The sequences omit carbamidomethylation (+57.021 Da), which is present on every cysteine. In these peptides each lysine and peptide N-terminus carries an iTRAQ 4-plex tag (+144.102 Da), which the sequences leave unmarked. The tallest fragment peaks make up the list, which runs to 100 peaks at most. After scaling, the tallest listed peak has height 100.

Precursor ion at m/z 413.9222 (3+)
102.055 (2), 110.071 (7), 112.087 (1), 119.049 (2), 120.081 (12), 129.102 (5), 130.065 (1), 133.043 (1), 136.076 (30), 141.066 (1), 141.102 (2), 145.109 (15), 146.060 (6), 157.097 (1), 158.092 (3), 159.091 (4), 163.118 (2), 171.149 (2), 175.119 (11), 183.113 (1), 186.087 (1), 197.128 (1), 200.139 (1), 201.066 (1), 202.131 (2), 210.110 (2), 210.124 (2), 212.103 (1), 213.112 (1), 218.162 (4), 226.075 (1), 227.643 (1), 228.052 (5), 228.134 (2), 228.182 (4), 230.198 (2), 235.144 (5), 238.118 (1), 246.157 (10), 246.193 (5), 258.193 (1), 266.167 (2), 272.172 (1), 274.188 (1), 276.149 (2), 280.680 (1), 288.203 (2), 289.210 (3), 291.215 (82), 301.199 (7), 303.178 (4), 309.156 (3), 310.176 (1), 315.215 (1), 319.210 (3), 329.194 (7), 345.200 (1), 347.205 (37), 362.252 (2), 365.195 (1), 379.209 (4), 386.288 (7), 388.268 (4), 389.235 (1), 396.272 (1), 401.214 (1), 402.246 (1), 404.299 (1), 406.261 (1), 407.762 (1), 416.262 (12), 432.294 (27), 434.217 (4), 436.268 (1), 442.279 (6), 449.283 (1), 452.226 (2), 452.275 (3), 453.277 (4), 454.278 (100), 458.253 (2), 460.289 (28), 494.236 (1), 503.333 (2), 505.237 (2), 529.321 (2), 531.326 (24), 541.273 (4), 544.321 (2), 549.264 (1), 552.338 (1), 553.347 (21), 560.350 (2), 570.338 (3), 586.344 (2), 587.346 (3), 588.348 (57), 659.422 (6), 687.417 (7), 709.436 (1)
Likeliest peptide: TTIAGVVYK, probability 99%
Modified residues: only the fixed ones
Elemental formula: C52[13C]6H98N12[15N]2O15
Mass error: -2.4 ppm
Bonds covered: 8 of 8
Protein: Proteasome subunit beta type-7 (Psmb7, P70195)
Location: 44-52
Protein's organism: Mus musculus
Cleavage: one end was not made by the enzyme
Residues the ladder does not order: none
Peak labels:
mz,ion
291.215,y1
454.278,y2
227.643,y2(2+)
553.347,y3
709.436,y5
246.157,b1
347.205,b2
460.289,b3
531.326,b4
588.348,b5
687.417,b6
274.188,y1-17
436.268,y2-18
329.194,b2-18
442.279,b3-18
570.338,b5-18
218.162,a1
319.210,a2
432.294,a3
503.333,a4
560.350,a5
659.422,a6
129.102,int(GV-28)
157.097,int(GV)
228.134,int(AGV)
136.076,imm. Y
145.109,tag ion

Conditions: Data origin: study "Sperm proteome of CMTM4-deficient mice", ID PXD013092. Derived from Mus musculus. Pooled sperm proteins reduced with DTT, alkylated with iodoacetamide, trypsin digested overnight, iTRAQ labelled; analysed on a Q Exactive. Conditions of this sample: material: sperm; itraq mix: Cmtm4 knockout and wild type. Proteolytic enzyme: trypsin. The measurements were made on Q Exactive.